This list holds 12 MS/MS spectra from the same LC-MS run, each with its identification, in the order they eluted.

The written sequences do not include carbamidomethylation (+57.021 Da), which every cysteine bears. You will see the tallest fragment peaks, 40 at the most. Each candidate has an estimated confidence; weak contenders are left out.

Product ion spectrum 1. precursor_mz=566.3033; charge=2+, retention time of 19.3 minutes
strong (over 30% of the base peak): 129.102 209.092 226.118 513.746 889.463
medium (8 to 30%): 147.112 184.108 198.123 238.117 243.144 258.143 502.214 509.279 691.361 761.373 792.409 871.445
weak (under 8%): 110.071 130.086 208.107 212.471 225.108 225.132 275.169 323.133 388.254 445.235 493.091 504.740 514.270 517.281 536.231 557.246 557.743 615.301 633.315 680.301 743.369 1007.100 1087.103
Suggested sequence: NKPTSSELQK
Confidence: 99%
Modified residues: none | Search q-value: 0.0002 | Protein: Peptidyl-glycine alpha-amidating monooxygenase (Pam, P97467) | Protein positions: 846-855 | Precursor neutral mass: 1130.592 Da | Order taken from the database: none
Fragment annotation:
147.112  y1
275.169  y2
388.254  y3
691.361  y6
792.409  y7
889.463  y8
445.235  y8++
509.279  y9++
243.144  b2
615.301  b6
129.102  y1-H2O
130.086  y1-NH3
258.143  y2-NH3
871.445  y8-H2O
225.132  b2-H2O
226.118  b2-NH3
502.214  int PTSSE

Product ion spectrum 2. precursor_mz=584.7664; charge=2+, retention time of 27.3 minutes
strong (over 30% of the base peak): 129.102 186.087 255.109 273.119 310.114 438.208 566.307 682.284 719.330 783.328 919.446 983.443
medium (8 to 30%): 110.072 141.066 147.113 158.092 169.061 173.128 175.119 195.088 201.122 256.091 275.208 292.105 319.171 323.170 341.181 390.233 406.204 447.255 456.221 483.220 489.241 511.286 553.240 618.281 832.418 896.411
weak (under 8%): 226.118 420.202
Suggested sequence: ANSLTEM(ox)SGSR
Confidence: 99%
Modified residues: oxidation on M7 | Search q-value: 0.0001 | Protein: Collagen alpha-4(VI) chain (Col6a4, A2AX52) | Protein positions: 323-333 | Precursor neutral mass: 1167.518 Da | Order taken from the database: A1-N2, G9-S10
Fragment annotation:
175.119  y1
319.171  y3
406.204  y4
553.240  y5
682.284  y6
783.328  y7
896.411  y8
983.443  y9
186.087  b2
273.119  b3
489.241  y5-CH4SO
618.281  y6-CH4SO
719.330  y7-CH4SO
832.418  y8-CH4SO
919.446  y9-CH4SO
483.220  y9-H2O++
169.061  b2-NH3
255.109  b3-H2O
256.091  b3-NH3
158.092  a2
173.128  int SL-CO
201.122  int SL

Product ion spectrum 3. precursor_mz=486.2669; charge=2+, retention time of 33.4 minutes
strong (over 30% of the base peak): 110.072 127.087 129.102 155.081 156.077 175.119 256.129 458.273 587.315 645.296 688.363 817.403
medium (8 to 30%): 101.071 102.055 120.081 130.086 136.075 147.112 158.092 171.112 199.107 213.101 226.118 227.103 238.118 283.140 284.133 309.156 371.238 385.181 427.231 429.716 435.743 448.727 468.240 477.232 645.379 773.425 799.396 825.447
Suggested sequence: TPQSAAQLR
Confidence: 99%
Modified residues: none | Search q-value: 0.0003 | Protein: Vacuolar fusion protein MON1 homolog B (Mon1b, Q8BMQ8) | Protein positions: 185-193 | Precursor neutral mass: 970.519 Da | Order taken from the database: Q3-L8
Fragment annotation:
175.119  y1
773.425  y7
435.743  y8++
199.107  b2
158.092  y1-NH3
427.231  y8-NH3++
309.156  b3-H2O
171.112  a2
101.071  immonium Q

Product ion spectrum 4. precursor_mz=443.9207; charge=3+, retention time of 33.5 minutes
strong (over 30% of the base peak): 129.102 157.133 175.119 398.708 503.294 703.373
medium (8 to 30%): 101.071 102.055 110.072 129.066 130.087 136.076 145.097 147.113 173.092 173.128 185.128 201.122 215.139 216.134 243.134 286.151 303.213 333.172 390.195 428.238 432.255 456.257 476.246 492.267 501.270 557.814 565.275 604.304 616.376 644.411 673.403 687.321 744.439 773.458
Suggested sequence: SKLEQAGLAEKR
Confidence: 99%
Modified residues: none | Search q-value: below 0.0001 | Protein: Histocompatibility 2, Q region locus 2 (H2-Q2, Q4KN81) | Protein positions: 166-177 | Precursor neutral mass: 1328.740 Da | Order taken from the database: S1-K2, E4-Q5
Fragment annotation:
175.119  y1
303.213  y2
432.255  y3
503.294  y4
616.376  y5
673.403  y6
744.439  y7
501.270  y9++
557.814  y10++
216.134  b2
428.238  y8-NH3++
492.267  y9-H2O++
101.071  immonium Q
102.055  immonium E

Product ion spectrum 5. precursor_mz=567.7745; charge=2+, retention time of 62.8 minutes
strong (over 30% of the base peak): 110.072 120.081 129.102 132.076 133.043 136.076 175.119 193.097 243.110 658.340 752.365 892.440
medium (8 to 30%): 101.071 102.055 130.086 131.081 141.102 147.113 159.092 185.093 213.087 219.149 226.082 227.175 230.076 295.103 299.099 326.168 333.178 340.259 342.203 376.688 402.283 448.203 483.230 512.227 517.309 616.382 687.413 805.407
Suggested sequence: NQSFPLDADK
Confidence: 99%
Modified residues: none | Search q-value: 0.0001 | Protein: Phospholipid-transporting ATPase IC (Atp8b1, Q148W0) | Protein positions: 283-292 | Precursor neutral mass: 1133.534 Da | Order taken from the database: N1-Q2, P5-L6, A8-D9
Fragment annotation:
147.113  y1
333.178  y3
448.203  y4
658.340  y6
805.407  y7
892.440  y8
243.110  b2
129.102  y1-H2O
130.086  y1-NH3
226.082  b2-NH3
326.168  int PLD
101.071  immonium Q
120.081  immonium F

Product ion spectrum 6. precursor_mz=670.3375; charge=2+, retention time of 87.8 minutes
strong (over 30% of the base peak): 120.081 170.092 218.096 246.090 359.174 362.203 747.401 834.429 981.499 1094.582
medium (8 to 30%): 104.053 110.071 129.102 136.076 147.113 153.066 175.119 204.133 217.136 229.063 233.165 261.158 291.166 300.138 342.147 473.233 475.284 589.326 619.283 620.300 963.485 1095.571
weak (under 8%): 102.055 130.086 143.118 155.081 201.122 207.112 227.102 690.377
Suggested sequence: NMLFSGTNIASGK
Confidence: 99%
Modified residues: none | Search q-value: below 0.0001 | Protein: Sarcoplasmic/endoplasmic reticulum calcium ATPase 3 (Atp2a3, Q64518) | Protein positions: 206-218 | Precursor neutral mass: 1338.660 Da | Order taken from the database: N1-M2
Fragment annotation:
147.113  y1
204.133  y2
291.166  y3
362.203  y4
475.284  y5
589.326  y6
690.377  y7
747.401  y8
834.429  y9
981.499  y10
1094.582  y11
246.090  b2
359.174  b3
129.102  y1-H2O
130.086  y1-NH3
963.485  y10-H2O
229.063  b2-NH3
342.147  b3-NH3
218.096  a2
233.165  int LF-CO
261.158  int LF
104.053  immonium M
120.081  immonium F

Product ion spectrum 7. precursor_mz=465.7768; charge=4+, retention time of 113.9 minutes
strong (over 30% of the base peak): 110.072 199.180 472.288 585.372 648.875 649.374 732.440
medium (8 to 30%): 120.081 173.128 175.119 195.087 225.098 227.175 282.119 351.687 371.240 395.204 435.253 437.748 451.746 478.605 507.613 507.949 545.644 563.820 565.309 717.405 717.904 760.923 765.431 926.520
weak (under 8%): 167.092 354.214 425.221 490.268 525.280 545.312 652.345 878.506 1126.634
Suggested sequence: LLISHGLSLGHFLTPVR
Confidence: 99%
Modified residues: none | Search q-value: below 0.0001 | Protein: Transient receptor potential cation channel subfamily M member 4 (Trpm4, Q7TN37) | Protein positions: 444-460 | Precursor neutral mass: 1859.078 Da | Order taken from the database: G6-L7, S8-L9, P15-V16
Fragment annotation:
175.119  y1
371.240  y3
472.288  y4
585.372  y5
732.440  y6
435.253  y7++
926.520  y8
1126.634  y10
563.820  y10++
648.875  y12++
717.405  y13++
478.605  y13+++
760.923  y14++
507.613  y14+++
545.312  y15+++
227.175  b2
354.214  y3-NH3
199.180  a2
167.092  int HG-CO
195.087  int HG
225.098  int SH
282.119  int SHG
395.204  int ISHG
110.072  immonium H
120.081  immonium F
507.949  y14+++ isotope
545.644  y15+++ isotope
649.374  y12++ isotope
717.904  y13++ isotope

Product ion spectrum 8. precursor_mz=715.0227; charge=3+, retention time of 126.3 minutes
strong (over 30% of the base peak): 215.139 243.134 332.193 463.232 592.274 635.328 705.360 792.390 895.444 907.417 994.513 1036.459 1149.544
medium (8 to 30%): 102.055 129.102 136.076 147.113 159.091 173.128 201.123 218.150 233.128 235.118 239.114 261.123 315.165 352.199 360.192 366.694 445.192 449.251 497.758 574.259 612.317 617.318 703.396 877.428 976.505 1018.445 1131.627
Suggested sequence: WPHTIPYVLEDSLEMNAK
Confidence: 99%
Modified residues: none | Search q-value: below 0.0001 | Protein: Meprin A subunit beta (Mep1b, Q61847) | Protein positions: 72-89 | Precursor neutral mass: 2142.046 Da | Order taken from the database: W1-I5
Fragment annotation:
147.113  y1
218.150  y2
332.193  y3
463.232  y4
592.274  y5
705.360  y6
792.390  y7
907.417  y8
1036.459  y9
1149.544  y10
635.328  b5
366.694  b6++
895.444  b7
994.513  b8
497.758  b8++
129.102  y1-H2O
201.123  y2-NH3
315.165  y3-NH3
574.259  y5-H2O
1018.445  y9-H2O
617.318  b5-H2O
877.428  b7-H2O
976.505  b8-H2O
215.139  int TI
233.128  int PY-CO
235.118  int PH
239.114  int HT
243.134  int LE
261.123  int PY
352.199  int HTI
360.192  int PYV
445.192  int LEDS
449.251  int PHTI
102.055  immonium E
136.076  immonium Y
159.091  immonium W

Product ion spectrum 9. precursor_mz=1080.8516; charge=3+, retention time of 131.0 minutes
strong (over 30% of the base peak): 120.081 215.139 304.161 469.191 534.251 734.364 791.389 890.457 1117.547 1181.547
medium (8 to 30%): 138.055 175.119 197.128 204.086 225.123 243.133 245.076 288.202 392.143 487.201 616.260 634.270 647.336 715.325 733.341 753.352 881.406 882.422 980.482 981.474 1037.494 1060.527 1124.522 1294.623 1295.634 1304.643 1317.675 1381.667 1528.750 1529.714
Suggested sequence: EIEDFVQSSGEHGVVVFSLGSM(ox)VGSITEER
Confidence: 99%
Modified residues: oxidation on M22 | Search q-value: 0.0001 | Protein: UDP-glucuronosyltransferase (Ugt2b34, Q8K154) | Protein positions: 294-323 | Precursor neutral mass: 3239.533 Da | Order taken from the database: E1-I2, E3-D4, Q7-F17, T27-E28
Fragment annotation:
175.119  y1
304.161  y2
534.251  y4
647.336  y5
734.364  y6
791.389  y7
890.457  y8
1037.494  y9
1124.522  y10
1181.547  y11
1294.623  y12
1381.667  y13
243.133  b2
487.201  b4
634.270  b5
733.341  b6
1060.527  y10-CH4SO
1117.547  y11-CH4SO
1295.634  y25-NH3++
225.123  b2-H2O
469.191  b4-H2O
616.260  b5-H2O
715.325  b6-H2O
215.139  a2
245.076  int ED
392.143  int EDF
120.081  immonium F

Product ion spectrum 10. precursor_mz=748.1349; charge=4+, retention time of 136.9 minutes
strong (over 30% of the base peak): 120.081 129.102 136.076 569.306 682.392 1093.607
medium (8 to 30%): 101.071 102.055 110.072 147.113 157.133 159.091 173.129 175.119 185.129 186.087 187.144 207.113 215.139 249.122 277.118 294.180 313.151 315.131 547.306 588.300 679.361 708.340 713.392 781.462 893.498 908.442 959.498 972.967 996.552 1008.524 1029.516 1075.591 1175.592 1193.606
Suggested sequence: FSGPLKPMTFSIFEGQEPSQVIFQFK
Confidence: 90%
Modified residues: none | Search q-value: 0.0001 | Protein: Cadherin-17 (Cdh17, Q9R100) | Protein positions: 26-51 | Precursor neutral mass: 2988.510 Da | Order taken from the database: F1-T9, F10-S11, I12-E17, S19-Q20, F23-Q24
Fragment annotation:
147.113  y1
294.180  y2
569.306  y4
682.392  y5
781.462  y6
996.552  y8
1093.607  y9
547.306  y9++
959.498  b9
1193.606  b11
129.102  y1-H2O
1075.591  y9-H2O
1175.592  b11-H2O
588.300  b11-H2O++
207.113  a2
186.087  int GQ
249.122  int TF
277.118  int FE
313.151  int PSQ
315.131  int EGQ
101.071  immonium Q
102.055  immonium E
120.081  immonium F

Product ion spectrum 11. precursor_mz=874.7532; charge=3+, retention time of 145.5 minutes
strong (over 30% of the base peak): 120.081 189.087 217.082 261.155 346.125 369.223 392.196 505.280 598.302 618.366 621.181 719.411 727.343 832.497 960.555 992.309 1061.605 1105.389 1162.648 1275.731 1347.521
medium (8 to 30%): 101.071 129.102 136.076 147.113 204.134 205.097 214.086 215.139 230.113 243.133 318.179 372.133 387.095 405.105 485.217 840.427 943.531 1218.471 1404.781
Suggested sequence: SEECDPGGCLLELTTQLTIIMGGK
Confidence: 99%
Modified residues: only the fixed ones | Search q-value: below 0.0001 | Protein: Anoctamin-6 (Ano6, Q6P9J9) | Protein positions: 593-616 | Precursor neutral mass: 2621.238 Da | Order taken from the database: S1-E2, C4-D5, P6-C9
Fragment annotation:
147.113  y1
204.134  y2
261.155  y3
392.196  y4
505.280  y5
618.366  y6
719.411  y7
832.497  y8
960.555  y9
1061.605  y10
1162.648  y11
1275.731  y12
1404.781  y13
217.082  b2
346.125  b3
621.181  b5
992.309  b9
1105.389  b10
1218.471  b11
1347.521  b12
129.102  y1-H2O
943.531  y9-NH3
189.087  a2
215.139  int LT
230.113  int TQ
243.133  int LE
372.133  int PGGC
387.095  int ECD-H2O
405.105  int ECD
485.217  int PGGCL
598.302  int PGGCLL
101.071  immonium Q

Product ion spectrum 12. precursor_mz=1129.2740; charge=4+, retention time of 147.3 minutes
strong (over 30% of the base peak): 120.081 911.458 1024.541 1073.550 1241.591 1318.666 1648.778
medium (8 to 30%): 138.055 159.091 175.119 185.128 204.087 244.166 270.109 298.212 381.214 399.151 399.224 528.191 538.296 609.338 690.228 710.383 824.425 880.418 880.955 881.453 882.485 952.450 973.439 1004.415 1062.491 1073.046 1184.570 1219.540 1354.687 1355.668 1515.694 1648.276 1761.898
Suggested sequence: AGSPGDEETEFVPSEIFMHQAIHTIEFCLGCISNTASYLR
Confidence: 90%
Modified residues: only the fixed ones | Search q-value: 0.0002 | Protein: V-type proton ATPase subunit a (Tcirg1, Q91W06) | Protein positions: 701-740 | Precursor neutral mass: 4513.067 Da | Order taken from the database: A1-V12, P13-T24, I25-C28, S37-L39
Fragment annotation:
175.119  y1
538.296  y4
609.338  y5
710.383  y6
824.425  y7
911.458  y8
1024.541  y9
1184.570  y10
1241.591  y11
1354.687  y12
952.450  y16++
1648.276  y28++
1062.491  y18-H2O++
185.128  int AI
270.109  int PGD
399.151  int PGDE
528.191  int PGDEE
120.081  immonium F
1648.778  y28++ isotope

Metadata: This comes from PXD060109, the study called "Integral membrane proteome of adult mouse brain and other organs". Sample organism: Mus musculus. Sample details: genotype: wild type; material: intestine; extract: integral membrane fraction (carbonate-extracted); time: adult. The enzyme used for digestion was trypsin.